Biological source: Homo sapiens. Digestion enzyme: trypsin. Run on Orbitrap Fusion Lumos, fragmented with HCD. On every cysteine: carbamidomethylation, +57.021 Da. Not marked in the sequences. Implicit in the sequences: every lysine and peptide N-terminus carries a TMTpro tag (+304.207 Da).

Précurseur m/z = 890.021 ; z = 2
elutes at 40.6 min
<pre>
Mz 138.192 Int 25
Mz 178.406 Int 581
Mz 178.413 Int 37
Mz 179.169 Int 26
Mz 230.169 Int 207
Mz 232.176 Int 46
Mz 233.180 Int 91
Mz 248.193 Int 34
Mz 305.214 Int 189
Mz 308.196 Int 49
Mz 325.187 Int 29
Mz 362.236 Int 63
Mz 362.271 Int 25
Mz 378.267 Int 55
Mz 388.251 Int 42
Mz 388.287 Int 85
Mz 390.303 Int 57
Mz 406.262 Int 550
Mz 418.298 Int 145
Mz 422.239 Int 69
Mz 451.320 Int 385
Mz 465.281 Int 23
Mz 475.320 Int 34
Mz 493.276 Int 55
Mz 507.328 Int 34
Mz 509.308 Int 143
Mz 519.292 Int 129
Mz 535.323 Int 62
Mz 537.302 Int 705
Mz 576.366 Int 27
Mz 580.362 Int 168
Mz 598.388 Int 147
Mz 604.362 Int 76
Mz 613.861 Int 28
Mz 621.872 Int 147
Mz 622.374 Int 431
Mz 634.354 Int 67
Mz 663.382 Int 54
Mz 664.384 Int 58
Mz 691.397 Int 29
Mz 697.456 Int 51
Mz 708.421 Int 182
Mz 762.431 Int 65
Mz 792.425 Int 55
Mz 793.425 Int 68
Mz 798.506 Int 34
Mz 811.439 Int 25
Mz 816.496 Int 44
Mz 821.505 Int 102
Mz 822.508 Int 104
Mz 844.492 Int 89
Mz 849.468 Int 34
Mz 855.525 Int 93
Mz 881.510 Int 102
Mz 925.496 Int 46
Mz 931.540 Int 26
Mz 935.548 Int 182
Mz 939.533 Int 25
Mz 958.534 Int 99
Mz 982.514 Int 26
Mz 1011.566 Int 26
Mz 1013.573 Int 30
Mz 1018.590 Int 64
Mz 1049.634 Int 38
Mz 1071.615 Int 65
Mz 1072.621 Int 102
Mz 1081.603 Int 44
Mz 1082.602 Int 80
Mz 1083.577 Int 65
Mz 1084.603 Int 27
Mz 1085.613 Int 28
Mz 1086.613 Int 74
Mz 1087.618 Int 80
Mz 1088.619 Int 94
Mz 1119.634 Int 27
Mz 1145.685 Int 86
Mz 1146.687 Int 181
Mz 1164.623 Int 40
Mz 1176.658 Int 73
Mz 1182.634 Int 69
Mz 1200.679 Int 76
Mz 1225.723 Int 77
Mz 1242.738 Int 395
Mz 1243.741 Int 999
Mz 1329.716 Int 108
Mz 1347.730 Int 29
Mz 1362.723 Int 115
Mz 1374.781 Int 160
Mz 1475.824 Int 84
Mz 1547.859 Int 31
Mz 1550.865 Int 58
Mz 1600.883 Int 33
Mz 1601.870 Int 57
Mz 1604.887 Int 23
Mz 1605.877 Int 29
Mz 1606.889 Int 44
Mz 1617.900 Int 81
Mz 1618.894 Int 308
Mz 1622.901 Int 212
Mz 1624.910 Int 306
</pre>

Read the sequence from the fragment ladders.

The precursor sits at m/z 890.021 with charge 2+, so the neutral mass is 1778.027 Da.

y ladder, read from the C-terminal end, beginning with water plus a proton (19.018):
y1 451.320: +432.302 = K(+304.21)
y2 580.362: +129.042 = E
y3 708.421: +128.059 = Q
y4 821.505: +113.084 = L/I
y5 935.548: +114.043 = N
y7 1145.685: +210.137 = a mass that would fit L/I + P
y8 1242.738: +97.053 = P
Between the last y ion and the whole peptide (MH+): 536.30 = a mass that would fit M + T, after taking off the terminal +304.21

b ions in order from the N-terminus, measured from a proton (1.007):
b1 406.262: +405.255 = T with the terminal +304.21
b2 537.302: +131.040 = M
b3 634.354: +97.052 = P
b5 844.492: +210.138 = a mass that would fit L/I + P
b6 958.534: +114.042 = N
b7 1071.615: +113.081 = L/I
Step from the last b ion to MH+ less water: 689.41 = a gap, left open

What the steps support is TMP<210.138>NLQEK; they leave the rest open. Each L may be isoleucine.

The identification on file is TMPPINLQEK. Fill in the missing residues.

The gap of 210.138 is PI, calculated 210.137.
Its calculated mass is 1778.026 Da, and the precursor gives 1778.027.

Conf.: 0.99
Marked peaks: 537.302: b2, 406.262: b1, 1242.738: y8, 451.320: y1, 305.214: whole tag, 935.548: y5, 708.421: y3, 580.362: y2, 621.872: y8++, 509.308: a2, 519.292: b2-H2O, 822.508: y4 13C, 881.510: precursor-NH3++, 821.505: y4, 958.534: b6, 844.492: b5, 1145.685: y7, 422.239: PPIN internal, 634.354: b3, 1071.615: b7, 535.323: PPINL internal, 378.267: a1, 663.382: PPINLQ internal, 308.196: PPI internal, 816.496: a5, 691.397: y3-NH3, 325.187: PIN internal